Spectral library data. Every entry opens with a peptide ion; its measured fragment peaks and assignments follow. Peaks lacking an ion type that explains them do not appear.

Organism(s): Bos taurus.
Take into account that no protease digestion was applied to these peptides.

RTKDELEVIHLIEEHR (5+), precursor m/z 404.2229
102.055	82	Imm-E
110.071	296	Imm-H
175.118	98	y1
217.081	36	internal-DE-28
242.136	56	b4-18(2+)
245.076	40	internal-DE
258.156	56	b2
311.834	62	y7(3+)
312.178	247	y2
342.176	45	y5(2+)
364.234	30	internal-IHL
372.205	29	b6(2+)
386.250	47	b3
423.208	115	y3-18
441.220	66	y3
485.259	64	internal-LIEE
501.277	171	b4
542.802	32	b9(2+)
570.261	284	y4
630.320	67	b5
683.346	325	y5
715.405	112	b12-18(2+)
796.429	260	y6
872.444	258	b7
933.482	506	y7
943.515	152	a8
971.513	234	b8
1046.576	72	y8
1145.636	114	y9
1221.653	310	b10
1256.672	91	y10-18
1274.673	119	y10
2017.084	999	parent
ID confidence: 99%

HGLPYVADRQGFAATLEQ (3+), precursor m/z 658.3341
102.055	44	Imm-E
110.071	95	Imm-H
120.080	39	Imm-F
130.050	190	y1-17
136.075	40	Imm-Y
147.076	331	y1
187.143	23	internal-TL-28
195.087	164	b2
215.139	29	internal-TL
243.133	25	internal-LE
258.107	235	y2-18
276.118	74	y2
290.160	138	b3-18
308.170	281	b3
389.202	21	y3
568.285	38	b5
667.354	36	b6
853.419	25	b8
1009.519	21	b9
1176.577	115	b11-18
1194.596	61	b11
1313.668	53	a12
1341.666	197	b12
1384.708	56	a13
1412.703	423	b13
1455.746	72	a14
1465.736	37	b14-18
1483.733	638	b14
1556.794	80	a15
1566.776	919	b15-18
1584.787	999	b15
1669.876	134	a16
1679.859	324	b16-18
1697.869	354	b16
1808.899	107	b17-18
1826.911	569	b17
ID confidence: 99%